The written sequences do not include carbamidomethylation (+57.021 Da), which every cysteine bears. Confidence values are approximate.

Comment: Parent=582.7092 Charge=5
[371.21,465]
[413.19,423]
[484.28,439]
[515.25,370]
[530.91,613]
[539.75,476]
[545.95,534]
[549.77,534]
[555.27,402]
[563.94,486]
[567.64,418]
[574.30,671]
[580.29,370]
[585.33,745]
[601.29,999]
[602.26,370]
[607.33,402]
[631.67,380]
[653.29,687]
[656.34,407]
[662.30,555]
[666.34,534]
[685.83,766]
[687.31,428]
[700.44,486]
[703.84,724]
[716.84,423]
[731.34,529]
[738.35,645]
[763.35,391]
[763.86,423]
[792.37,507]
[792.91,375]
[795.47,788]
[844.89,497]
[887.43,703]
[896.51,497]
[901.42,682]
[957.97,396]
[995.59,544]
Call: LVESM[Oxidation]KDVVSHEFFHIVTPLTIHSK, probability 0.90
Modifications: oxidation on M5 | Monoisotopic mass: 2908.5157 Da | Precursor error: -2.1 ppm | Intensity explained: 32% | Bond coverage: 9 of 24 | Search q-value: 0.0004 | Residues the ladder does not order: L1-V9, S10-E12, F13-H15, P19-L20, H23-K25
Annotation:
[371.21,465] = y3
[413.19,423] = unknown
[484.28,439] = y4
[515.25,370] = unknown
[530.91,613] = unknown
[539.75,476] = unknown
[545.95,534] = unknown
[549.77,534] = unknown
[555.27,402] = unknown
[563.94,486] = unknown
[567.64,418] = unknown
[574.30,671] = unknown
[580.29,370] = unknown
[585.33,745] = y5
[601.29,999] = b15^3
[602.26,370] = unknown
[607.33,402] = unknown
[631.67,380] = y16^3
[653.29,687] = unknown
[656.34,407] = unknown
[662.30,555] = unknown
[666.34,534] = unknown
[685.83,766] = b12^2
[687.31,428] = unknown
[700.44,486] = unknown
[703.84,724] = unknown
[716.84,423] = unknown
[731.34,529] = unknown
[738.35,645] = unknown
[763.35,391] = unknown
[763.86,423] = unknown
[792.37,507] = unknown
[792.91,375] = unknown
[795.47,788] = y7
[844.89,497] = unknown
[887.43,703] = unknown
[896.51,497] = y8
[901.42,682] = b15^2
[957.97,396] = b16^2
[995.59,544] = y9

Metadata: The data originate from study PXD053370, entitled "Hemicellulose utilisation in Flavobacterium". This sample is of Flavobacterium sp. F52 origin. Experimental condition: strain: DSM2064 (UW101); material: whole cells; medium: minimal A medium with glucose. Proteins were proteolysed with trypsin. Acquisition instrument: Orbitrap Fusion.